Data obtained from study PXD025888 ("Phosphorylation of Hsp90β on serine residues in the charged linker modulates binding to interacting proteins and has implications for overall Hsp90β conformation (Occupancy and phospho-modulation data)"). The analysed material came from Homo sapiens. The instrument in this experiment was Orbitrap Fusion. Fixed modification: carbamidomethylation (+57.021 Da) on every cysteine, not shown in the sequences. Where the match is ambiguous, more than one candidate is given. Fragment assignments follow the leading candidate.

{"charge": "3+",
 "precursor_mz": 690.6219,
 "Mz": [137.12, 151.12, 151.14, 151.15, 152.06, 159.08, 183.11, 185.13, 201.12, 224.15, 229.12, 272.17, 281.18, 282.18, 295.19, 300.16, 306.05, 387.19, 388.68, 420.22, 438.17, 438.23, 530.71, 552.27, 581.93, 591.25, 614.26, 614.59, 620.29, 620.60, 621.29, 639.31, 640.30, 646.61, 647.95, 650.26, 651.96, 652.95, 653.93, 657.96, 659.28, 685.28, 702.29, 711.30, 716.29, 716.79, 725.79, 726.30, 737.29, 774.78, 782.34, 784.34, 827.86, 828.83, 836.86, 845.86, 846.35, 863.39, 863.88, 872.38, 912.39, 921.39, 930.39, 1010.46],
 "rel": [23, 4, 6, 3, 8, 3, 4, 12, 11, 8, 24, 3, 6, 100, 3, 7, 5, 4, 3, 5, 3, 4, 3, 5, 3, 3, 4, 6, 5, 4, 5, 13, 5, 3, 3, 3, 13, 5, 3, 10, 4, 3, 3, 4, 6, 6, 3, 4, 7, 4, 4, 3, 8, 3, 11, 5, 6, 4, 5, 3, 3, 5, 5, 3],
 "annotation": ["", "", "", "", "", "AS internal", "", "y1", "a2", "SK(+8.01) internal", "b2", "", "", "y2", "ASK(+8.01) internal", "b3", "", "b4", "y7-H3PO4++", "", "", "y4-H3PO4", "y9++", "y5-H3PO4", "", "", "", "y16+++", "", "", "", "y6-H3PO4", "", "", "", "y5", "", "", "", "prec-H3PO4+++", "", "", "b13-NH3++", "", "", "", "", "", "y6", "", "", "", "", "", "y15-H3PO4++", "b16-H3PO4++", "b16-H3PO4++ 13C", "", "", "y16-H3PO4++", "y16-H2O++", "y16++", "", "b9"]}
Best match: IDASK(+8.01)NEEDEGHSNSS(+79.97)PR(+10.01)
Certainty: highly likely
Alternatives: IDASK(+8.01)NEEDEGHSNS(+79.97)SPR(+10.01), less likely
Positional isomers that this scan does not fully resolve.
PTMs: a heavy SILAC label on K5, phosphorylation on S16 and a heavy SILAC label on R18 | Monoisotopic mass: 2068.8454 Da | Precursor error: -0.7 ppm | Bond coverage: 8 of 17 | Protein: Heterogeneous nuclear ribonucleoprotein D0 (HNRNPD, Q14103) | Residues: 68-85 | Species: Homo sapiens | Observed mass: 2068.844 Da | Order taken from the database: I1-D2, K5-D9, E10-H12, N14-S16